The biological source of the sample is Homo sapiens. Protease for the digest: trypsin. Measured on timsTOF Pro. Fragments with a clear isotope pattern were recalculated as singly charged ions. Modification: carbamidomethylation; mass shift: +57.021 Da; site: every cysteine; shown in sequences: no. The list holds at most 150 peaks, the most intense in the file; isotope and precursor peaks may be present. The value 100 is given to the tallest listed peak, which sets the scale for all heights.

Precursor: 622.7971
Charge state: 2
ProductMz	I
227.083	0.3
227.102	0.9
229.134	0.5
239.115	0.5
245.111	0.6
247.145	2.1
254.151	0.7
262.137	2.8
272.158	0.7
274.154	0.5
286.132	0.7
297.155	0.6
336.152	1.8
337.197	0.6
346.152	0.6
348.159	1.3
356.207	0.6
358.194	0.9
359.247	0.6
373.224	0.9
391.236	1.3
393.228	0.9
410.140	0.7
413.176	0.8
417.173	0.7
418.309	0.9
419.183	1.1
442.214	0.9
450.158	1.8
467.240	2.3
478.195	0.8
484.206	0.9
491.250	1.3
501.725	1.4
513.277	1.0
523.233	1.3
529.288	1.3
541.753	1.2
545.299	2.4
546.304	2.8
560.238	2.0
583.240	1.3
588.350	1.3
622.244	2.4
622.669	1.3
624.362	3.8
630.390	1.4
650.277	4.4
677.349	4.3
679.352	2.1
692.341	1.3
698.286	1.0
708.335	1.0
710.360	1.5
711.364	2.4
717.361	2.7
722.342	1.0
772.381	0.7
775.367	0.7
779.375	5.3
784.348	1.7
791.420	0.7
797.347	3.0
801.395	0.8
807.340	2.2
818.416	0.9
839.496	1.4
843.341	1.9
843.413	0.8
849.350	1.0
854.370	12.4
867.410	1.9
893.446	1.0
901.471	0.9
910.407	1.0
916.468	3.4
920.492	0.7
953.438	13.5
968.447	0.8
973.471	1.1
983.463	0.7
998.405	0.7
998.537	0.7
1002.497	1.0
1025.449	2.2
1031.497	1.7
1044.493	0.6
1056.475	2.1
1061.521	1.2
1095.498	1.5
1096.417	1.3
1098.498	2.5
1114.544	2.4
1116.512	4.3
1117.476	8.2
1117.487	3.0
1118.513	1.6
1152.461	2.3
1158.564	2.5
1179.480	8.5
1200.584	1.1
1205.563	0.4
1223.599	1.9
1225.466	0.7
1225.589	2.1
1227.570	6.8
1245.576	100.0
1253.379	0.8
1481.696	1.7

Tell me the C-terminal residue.
Lysine, i.e. K.

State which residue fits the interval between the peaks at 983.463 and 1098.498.
The gap equals 115.035 and corresponds to aspartate (D), which has a residue mass of 115.027.

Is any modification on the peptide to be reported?
The answer is no.

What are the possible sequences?
KYVGFDSWDK, probability 90%

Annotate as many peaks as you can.
- y2-17, 245.111
- y2, 262.137
- b2-18, 274.154
- b3-18, 373.224
- b3, 391.236
- y7-17^2, 419.183
- y5, 650.277
- b6-18, 692.341
- b6, 710.360
- b7-18, 779.375
- y6, 797.347
- y7, 854.370
- y8, 953.438
- b8, 983.463
- b9, 1098.498
- y9, 1116.512

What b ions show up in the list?
b3, b6, b8 and b9.

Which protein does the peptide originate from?
Ubiquitin carboxyl-terminal hydrolase 15 (USP15, Q9Y4E8), residues 43 to 52.